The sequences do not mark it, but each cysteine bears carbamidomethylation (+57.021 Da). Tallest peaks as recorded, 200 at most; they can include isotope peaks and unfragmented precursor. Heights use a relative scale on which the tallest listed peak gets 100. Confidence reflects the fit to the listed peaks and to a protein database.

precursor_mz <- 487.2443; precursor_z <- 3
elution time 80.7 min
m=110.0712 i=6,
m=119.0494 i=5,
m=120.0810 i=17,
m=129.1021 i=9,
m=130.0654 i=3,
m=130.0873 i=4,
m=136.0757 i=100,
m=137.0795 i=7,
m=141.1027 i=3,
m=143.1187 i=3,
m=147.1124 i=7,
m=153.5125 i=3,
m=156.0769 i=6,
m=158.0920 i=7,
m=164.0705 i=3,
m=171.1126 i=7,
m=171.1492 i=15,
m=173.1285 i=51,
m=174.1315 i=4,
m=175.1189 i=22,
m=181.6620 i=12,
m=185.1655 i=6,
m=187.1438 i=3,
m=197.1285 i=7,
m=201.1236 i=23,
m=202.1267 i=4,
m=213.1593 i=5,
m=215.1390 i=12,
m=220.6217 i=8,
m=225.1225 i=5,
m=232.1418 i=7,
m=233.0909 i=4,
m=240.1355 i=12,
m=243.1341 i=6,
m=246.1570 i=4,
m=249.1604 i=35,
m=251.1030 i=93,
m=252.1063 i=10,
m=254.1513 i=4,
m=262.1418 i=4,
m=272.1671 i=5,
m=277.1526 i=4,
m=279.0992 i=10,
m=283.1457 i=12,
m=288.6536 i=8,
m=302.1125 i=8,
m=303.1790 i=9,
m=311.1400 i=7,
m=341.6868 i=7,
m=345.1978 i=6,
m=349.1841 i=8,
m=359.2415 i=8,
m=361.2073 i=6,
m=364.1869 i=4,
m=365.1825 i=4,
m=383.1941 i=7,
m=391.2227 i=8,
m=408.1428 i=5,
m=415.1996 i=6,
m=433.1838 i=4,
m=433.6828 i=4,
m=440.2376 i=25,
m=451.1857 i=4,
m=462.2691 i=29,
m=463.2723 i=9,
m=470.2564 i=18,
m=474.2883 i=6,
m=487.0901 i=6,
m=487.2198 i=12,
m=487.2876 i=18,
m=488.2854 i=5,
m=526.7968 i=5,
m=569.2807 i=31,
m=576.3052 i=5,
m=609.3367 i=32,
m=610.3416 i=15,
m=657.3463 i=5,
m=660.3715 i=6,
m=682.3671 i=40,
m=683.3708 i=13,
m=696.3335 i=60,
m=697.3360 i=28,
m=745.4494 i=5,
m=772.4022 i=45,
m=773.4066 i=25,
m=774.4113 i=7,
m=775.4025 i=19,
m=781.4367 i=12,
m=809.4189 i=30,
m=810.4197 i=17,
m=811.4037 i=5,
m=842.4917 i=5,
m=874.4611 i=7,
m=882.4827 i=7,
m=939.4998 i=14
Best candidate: DYELGTVLEHAGR, probability 0.99
PTMs: none; Chemical formula: C63H98N18O22; Theoretical neutral mass: 1458.7103 Da; Error: +0.5 ppm; Intensity explained: 47%; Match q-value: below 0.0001; From protein: Conserved protein (Rv0822c, I6WZI4); Location: 373-385; Organism: Mycobacterium tuberculosis; Measured neutral mass: 1458.711 Da
What each peak is: imm H 110.07, imm Y 136.08, imm Y isotope 137.08, int(LG-CO) 143.12, y1-NH3 158.09, int(LG) 171.11, int(TV-CO) 173.13, int(TV-CO) isotope 174.13, y1 175.12, int(VL-CO) 185.17, int(TV) 201.12, int(TV) isotope 202.13, int(VL) 213.16, int(EL-CO) 215.14, y4++ 220.62, int(EL-H2O) 225.12, y2 232.14, int(EL) 243.13, a2 251.10, a2 isotope 252.11, b2 279.10, y3 303.18, y6++ 341.69, y7++ 391.22, b3 408.14, y4 440.24, y9++ 470.26, y10++ 526.80, y5 569.28, y6 682.37, y6 isotope 683.37, y7 781.44, y8 882.48, y9 939.50

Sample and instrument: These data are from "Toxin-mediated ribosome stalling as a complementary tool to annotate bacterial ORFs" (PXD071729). The sample derives from Mycobacterium tuberculosis H37Rv. The protein sample was treated with trypsin for digestion. The instrument in this experiment was Orbitrap Eclipse.